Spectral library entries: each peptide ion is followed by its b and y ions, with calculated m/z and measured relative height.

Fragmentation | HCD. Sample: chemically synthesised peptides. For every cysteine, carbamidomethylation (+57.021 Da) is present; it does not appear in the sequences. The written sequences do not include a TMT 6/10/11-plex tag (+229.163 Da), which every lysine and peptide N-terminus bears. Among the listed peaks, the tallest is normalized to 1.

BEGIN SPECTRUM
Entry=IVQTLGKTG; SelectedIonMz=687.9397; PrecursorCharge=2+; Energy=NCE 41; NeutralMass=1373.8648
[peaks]
343.254  1.000 b1
442.323  0.510 b2
534.345  0.150 y3
570.381  0.440 b3
591.366  0.470 y4
599.900  0.070 b7^2+
650.424  0.010 b8^2+
671.429  0.290 b4
704.450  0.220 y5
784.513  0.120 b5
805.498  0.240 y6
841.534  0.100 b6
933.557  0.150 y7
1032.625  0.220 y8
END SPECTRUM

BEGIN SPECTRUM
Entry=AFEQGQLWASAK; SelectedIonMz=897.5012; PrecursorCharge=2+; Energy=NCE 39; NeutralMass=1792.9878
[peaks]
301.207  1.000 b1
376.276  0.710 y1
447.313  0.380 y2
448.276  0.440 b2
534.345  0.590 y3
577.318  0.550 b3
605.382  0.490 y4
705.377  0.250 b4
762.398  0.190 b5
791.461  0.360 y5
890.457  0.530 b6
904.545  0.160 y6
1003.541  0.360 b7
1032.604  0.040 y7
1089.625  0.130 y8
1189.620  0.150 b8
1217.684  0.050 y9
1260.657  0.080 b9
1346.727  0.030 y10
1347.689  0.050 b10
1418.727  0.010 b11
1493.795  0.030 y11
END SPECTRUM

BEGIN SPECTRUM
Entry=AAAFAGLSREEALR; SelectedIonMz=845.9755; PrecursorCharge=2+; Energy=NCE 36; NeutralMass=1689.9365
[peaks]
175.119  1.000 y1
288.203  0.060 y2
301.207  0.590 b1
359.240  0.520 y3
372.244  0.460 b2
443.282  0.450 b3
488.283  0.320 y4
515.786  0.030 y9^2+
537.817  0.030 b9^2+
551.304  0.030 y10^2+
590.350  0.320 b4
602.338  0.040 b10^2+
617.325  0.140 y5
624.838  0.050 y11^2+
660.357  0.070 y12^2+
661.387  0.230 b5
666.859  0.140 b11^2+
695.875  0.060 y13^2+
702.378  0.170 b12^2+
718.409  0.210 b6
758.920  0.290 b13^2+
831.493  0.230 b7
860.458  0.050 y7
918.525  0.070 b8
1030.564  0.070 y9
1074.626  0.050 b9
1101.601  0.070 y10
1203.668  0.070 b10
1248.670  0.040 y11
1332.711  0.090 b11
1403.748  0.040 b12
1516.832  0.120 b13
END SPECTRUM